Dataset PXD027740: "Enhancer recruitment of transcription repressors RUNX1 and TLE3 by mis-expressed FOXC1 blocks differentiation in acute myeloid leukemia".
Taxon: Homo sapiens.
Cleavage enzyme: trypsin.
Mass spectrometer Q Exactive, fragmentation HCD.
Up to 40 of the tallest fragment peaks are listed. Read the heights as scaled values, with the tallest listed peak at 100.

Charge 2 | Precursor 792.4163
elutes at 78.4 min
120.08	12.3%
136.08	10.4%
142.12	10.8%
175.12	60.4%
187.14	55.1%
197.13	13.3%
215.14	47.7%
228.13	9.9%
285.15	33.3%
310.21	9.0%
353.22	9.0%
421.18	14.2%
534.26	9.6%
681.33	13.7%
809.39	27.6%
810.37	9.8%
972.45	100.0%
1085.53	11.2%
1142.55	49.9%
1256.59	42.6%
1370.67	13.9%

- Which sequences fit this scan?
  ITLNGIYQFIMDR
Estimated probability: 99%
Also possible: n/a

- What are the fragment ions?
  175.12 y1 | 421.18 y3 | 534.26 y4 | 681.33 y5 | 809.39 y6 | 972.45 y7 | 1085.53 y8 | 1142.55 y9 | 1256.59 y10 | 215.14 b2 | 197.13 b2-H2O | 310.21 b3-H2O | 187.14 a2 | 228.13 internal LN | 285.15 internal LNG | 120.08 F immonium | 136.08 Y immonium

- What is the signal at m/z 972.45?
  m/z 972.45 corresponds to y7, i.e. the last 7 residues (YQFIMDR), charge 1+.

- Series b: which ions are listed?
  b2.